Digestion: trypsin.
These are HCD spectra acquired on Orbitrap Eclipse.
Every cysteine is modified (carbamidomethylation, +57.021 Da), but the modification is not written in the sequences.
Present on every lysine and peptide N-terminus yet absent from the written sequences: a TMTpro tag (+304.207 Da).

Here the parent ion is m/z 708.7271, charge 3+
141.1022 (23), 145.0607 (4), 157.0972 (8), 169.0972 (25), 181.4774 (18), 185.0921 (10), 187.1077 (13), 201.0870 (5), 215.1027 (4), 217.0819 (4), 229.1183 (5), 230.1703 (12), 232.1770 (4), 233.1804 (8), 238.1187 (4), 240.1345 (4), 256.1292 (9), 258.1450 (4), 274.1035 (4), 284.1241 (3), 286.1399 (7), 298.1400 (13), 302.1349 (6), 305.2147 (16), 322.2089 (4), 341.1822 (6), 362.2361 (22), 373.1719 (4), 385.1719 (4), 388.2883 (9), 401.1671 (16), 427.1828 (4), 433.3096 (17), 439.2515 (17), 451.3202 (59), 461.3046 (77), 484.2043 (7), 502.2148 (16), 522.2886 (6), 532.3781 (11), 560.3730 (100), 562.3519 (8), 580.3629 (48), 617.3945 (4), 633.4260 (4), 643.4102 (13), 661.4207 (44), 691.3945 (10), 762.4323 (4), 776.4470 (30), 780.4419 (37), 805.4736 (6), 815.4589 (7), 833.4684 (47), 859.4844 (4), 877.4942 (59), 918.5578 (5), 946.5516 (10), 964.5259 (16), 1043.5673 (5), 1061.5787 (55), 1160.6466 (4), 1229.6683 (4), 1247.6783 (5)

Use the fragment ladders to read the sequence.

Charge 3+ and m/z 708.7271 put the neutral mass of the precursor at 2123.159 Da.

Here is the y series, read from the C-terminus and starting from water plus a proton (19.018):
y1 451.3202: +432.3024 = K(+304.21)
y2 580.3629: +129.0427 = E
y4 780.4419: +200.0790 = possibly A + E (order not shown)
y5 877.4942: +97.0523 = P
y6 964.5259: +87.0317 = S
The whole peptide (MH+) lies 1159.64 above the last y ion, matching a gap, left open

b series, reading in from the N-terminus, initial value a proton (1.007):
b1 362.2361: +361.2288 = G with the terminal +304.21
b2 461.3046: +99.0685 = V
b3 560.3730: +99.0684 = V
b4 661.4207: +101.0477 = T
b5 776.4470: +115.0263 = maybe D
b6 833.4684: +57.0214 = G
b7 946.5516: +113.0832 = L/I
b8 1061.5787: +115.0271 = D
b9 1160.6466: +99.0679 = V
b10 1247.6783: +87.0317 = S

From these steps alone: GVVT(115.0263 Da)GLDVSP(200.0790 Da)EK. Leu and Ile weigh the same, so both are written L.

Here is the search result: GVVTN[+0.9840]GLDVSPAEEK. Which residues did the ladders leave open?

115.0263 = N[+0.9840] (calculated 115.027)
200.0790 = AE (calculated 200.080)
The peptide's calculated mass is 2123.161 Da.

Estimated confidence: almost certain
Peak labels:
560.3730 → b3
461.3046 → b2
451.3202 → y1
877.4942 → y5
1061.5787 → b8
580.3629 → y2
833.4684 → b6
661.4207 → b4
780.4419 → y4
776.4470 → b5
169.0972 → internal PA
141.1022 → internal PA-CO
362.2361 → b1
433.3096 → a2
439.2515 → y5^2
964.5259 → y6
305.2147 → cleaved tag
401.1671 → internal N[+0.9840]GLD
298.1400 → internal PAE
187.1077 → internal VS
643.4102 → b4-H2O
532.3781 → a3
691.3945 → y3-H2O
946.5516 → b7
185.0921 → internal SP
256.1292 → internal SPA
562.3519 → y2-H2O
157.0972 → internal SP-CO
286.1399 → internal N[+0.9840]GL
815.4589 → b6-H2O
805.4736 → a6
302.1349 → internal DVS
1043.5673 → b8-H2O
918.5578 → a7
1247.6783 → b10
229.1183 → internal LD
201.0870 → internal AE
1160.6466 → b9
1229.6683 → b10-H2O
427.1828 → internal PAEE
859.4844 → y5-H2O
217.0819 → internal TN[+0.9840]
633.4260 → a4
215.1027 → internal DV
762.4323 → y4-H2O
274.1035 → internal TN[+0.9840]G
238.1187 → internal SPA-H2O
373.1719 → internal VTN[+0.9840]G
385.1719 → internal SPAE
284.1241 → internal DVS-H2O